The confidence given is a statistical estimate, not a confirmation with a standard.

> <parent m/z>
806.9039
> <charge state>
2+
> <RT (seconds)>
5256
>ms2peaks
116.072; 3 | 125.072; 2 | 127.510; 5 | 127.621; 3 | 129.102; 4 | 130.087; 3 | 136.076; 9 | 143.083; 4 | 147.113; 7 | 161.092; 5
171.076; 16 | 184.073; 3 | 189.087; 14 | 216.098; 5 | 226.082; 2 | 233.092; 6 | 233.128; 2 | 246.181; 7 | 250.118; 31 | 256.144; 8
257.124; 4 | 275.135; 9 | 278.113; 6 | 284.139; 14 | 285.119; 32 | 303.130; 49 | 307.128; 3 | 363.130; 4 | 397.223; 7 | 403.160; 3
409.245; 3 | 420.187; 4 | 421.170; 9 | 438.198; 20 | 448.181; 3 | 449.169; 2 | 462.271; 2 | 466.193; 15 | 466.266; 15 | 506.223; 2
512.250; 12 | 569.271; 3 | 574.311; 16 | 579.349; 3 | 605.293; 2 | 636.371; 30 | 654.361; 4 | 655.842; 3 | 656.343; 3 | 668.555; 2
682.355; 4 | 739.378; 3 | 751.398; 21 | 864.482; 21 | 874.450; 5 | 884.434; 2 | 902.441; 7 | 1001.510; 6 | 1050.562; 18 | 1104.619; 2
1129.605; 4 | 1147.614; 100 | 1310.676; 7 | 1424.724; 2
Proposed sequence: STNYPWLDGLGYVK (high)
Monoisotopic mass: 1611.7933 Da
Share of listed intensity explained: 85%
Protein match: 3-isopropylmalate dehydratase (A0A0F7SJE7)
Measured neutral mass: 1611.793 Da
Marked peaks:
mz,ion
147.113,y1
246.181,y2
409.245,y3
466.266,y4
579.349,y5
636.371,y6
751.398,y7
864.482,y8
1050.562,y9
1147.614,y10
574.311,y10^2+
1310.676,y11
655.842,y11^2+
1424.724,y12
189.087,b2
303.130,b3
466.193,b4
129.102,y1-H2O
130.087,y1-NH3
1129.605,y10-H2O
171.076,b2-H2O
285.119,b3-H2O
448.181,b4-H2O
449.169,b4-NH3
161.092,a2
275.135,a3
438.198,a4
216.098,int TN
250.118,int NY-CO
256.144,int PW-CO
278.113,int NY
284.139,int PW
397.223,int PWL
512.250,int PWLD
569.271,int PWLDG
682.355,int PWLDGL
136.076,immonium Y
656.343,y11^2+ 13C

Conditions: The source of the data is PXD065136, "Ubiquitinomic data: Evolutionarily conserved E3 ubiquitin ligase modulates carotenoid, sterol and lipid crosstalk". Source organism: Phaffia rhodozyma. Protease: trypsin. Run on Q Exactive HF-X, fragmented with HCD.